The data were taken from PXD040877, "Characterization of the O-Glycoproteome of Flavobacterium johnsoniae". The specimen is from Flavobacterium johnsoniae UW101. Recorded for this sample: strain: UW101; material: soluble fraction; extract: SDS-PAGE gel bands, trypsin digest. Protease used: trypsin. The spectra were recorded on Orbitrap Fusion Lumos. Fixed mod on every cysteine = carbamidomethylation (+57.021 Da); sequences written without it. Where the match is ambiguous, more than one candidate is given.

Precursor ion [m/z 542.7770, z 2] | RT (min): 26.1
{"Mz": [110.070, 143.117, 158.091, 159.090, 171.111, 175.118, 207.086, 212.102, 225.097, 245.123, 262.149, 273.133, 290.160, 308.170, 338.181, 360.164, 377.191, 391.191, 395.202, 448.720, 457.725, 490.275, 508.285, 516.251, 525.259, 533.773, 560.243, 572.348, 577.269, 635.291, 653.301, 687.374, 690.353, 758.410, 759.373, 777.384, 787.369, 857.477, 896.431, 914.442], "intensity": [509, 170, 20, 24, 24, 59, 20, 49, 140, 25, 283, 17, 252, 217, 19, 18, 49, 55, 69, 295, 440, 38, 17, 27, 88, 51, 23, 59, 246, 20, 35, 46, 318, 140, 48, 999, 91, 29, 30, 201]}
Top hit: GIHSLWESR
ID confidence: high
PTMs: none | Chemical formula: C48H73N15O14 | Monoisotopic mass: 1083.5461 Da | Error: -6.2 ppm | Intensity explained: 88% | Cleavages seen: 7 of 8 | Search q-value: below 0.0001 | Measured neutral mass: 1083.539 Da
Explained peaks:
175.12	y1
262.15	y2
391.19	y3
577.27	y4
690.35	y5
777.38	y6
914.44	y7
457.73	y7++
171.11	b2
308.17	b3
395.20	b4
508.29	b5
158.09	y1-NH3
245.12	y2-NH3
560.24	y4-NH3
759.37	y6-H2O
896.43	y7-H2O
448.72	y7-H2O++
290.16	b3-H2O
377.19	b4-H2O
490.28	b5-H2O
143.12	a2
533.77	precursor-H2O++
207.09	int HS-H2O
225.10	int HS
338.18	int IHS
110.07	imm(H)
159.09	imm(W)